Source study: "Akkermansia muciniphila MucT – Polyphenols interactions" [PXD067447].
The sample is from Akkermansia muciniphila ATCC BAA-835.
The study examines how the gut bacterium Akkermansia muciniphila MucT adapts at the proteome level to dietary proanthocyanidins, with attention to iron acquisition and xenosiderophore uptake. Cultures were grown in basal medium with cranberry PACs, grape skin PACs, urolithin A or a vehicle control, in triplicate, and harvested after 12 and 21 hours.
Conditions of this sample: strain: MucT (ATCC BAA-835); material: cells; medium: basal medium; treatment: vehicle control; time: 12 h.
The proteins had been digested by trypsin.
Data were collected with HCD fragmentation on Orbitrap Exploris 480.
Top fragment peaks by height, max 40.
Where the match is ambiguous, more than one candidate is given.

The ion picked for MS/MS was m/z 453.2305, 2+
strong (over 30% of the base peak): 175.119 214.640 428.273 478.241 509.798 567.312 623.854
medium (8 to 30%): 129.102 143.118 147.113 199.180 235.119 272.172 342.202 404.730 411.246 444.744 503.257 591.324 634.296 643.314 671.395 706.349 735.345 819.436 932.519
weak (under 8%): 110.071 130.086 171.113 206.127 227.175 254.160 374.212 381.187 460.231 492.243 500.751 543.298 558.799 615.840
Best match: GLTMEQAR, probability 99%
Modified residues: none
Chemical formula: C36H64N12O13S
Calculated monoisotopic mass: 904.4437 Da
Intensity explained: 16%
Backbone bonds with an ion: 5 of 7
Protein: Uncharacterized protein (Amuc_0353, B2UMY6)
Neutral mass: 904.446 Da
Residues whose order the peaks leave open: G1-L2, Q6-A7
Peak annotations: 175.119 y(1); 374.212 y(3); 503.257 y(4); 634.296 y(5); 735.345 y(6); 171.113 b(2); 143.118 a(2)
Likely also present: ILDLPHKDPRR, charge 3, m/z 453.93; its peaks: 227.175 b(2); 342.202 b(3); 428.273 y(3); 543.298 y(4); 671.395 y(5); 932.519 b(8)